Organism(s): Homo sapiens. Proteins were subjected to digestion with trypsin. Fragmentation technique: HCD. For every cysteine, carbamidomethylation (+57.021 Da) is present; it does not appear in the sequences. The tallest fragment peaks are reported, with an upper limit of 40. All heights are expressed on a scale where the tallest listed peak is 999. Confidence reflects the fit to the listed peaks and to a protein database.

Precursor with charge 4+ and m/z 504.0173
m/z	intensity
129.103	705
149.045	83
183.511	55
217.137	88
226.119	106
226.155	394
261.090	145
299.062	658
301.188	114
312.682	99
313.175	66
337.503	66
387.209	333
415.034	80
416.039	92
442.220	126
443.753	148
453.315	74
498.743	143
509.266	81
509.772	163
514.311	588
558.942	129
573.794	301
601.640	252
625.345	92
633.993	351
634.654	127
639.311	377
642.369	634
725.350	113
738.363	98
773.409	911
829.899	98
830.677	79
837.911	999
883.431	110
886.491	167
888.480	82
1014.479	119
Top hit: LPKPQTAMEMLMQGRPGK [very high]
Modifications: none
Precursor error: +1.6 ppm
Explained intensity: 74%
Bonds covered: 12 of 17
Protein: Clusterin-associated protein 1 (CLUAP1, Q96AJ1)
Location: 333-350
Organism: Homo sapiens
Observed mass: 2012.040 Da
Residues the ladder does not order: P4-Q5, T6-A7, G14-R15, P16-K18
Annotated peaks:
- y1-H2O+, 129.10
- internal-PQ, 226.12
- internal-PK, 226.16
- internal-ME, 261.09
- y3+, 301.19
- y6-NH3++, 313.18
- y7++, 387.21
- y8++, 443.75
- y9++, 509.27
- y5+, 514.31
- y15+++, 558.94
- y10++, 573.79
- y16+++, 601.64
- y6-NH3+, 625.35
- y17+++, 633.99
- y11++, 639.31
- y6+, 642.37
- y13++, 725.35
- y7+, 773.41
- y15++, 837.91
- y8+, 886.49